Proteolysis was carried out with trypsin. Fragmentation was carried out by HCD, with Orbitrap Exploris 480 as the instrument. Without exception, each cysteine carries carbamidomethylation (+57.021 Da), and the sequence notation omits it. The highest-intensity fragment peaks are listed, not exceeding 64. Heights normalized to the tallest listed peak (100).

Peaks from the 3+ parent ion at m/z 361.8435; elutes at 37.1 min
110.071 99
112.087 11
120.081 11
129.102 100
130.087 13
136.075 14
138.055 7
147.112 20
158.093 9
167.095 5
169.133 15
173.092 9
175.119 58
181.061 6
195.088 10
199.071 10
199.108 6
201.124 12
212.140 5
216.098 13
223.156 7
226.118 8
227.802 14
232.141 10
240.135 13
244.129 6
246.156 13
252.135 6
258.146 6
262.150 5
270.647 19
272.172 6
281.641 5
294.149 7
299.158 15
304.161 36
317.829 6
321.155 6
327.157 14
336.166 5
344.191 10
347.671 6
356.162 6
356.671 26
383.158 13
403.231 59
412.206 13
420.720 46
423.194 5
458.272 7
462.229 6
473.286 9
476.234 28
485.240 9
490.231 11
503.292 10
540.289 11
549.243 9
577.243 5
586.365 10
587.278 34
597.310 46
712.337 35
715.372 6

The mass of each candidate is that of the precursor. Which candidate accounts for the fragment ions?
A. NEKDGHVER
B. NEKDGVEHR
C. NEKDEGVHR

(A)
Looking at matched b and y ions, we get 11 for A, 9 for B and 7 for C.

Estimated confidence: almost certain
Annotated peaks:
110.071,Imm-H
403.231,y3
175.119,y1
597.310,y5
420.720,y7++
304.161,y2
712.337,y6
476.234,y8-H2O++
356.671,y6++
270.647,y4++
299.158,y5++
240.135,int EK-H2O
216.098,a2
412.206,y7-NH3++
112.087,Imm-R-NH3
540.289,y4
195.088,int GH
344.191,a3
485.240,y8++
158.093,y1-NH3
258.146,int EK
244.129,int KD
347.671,y6-H2O++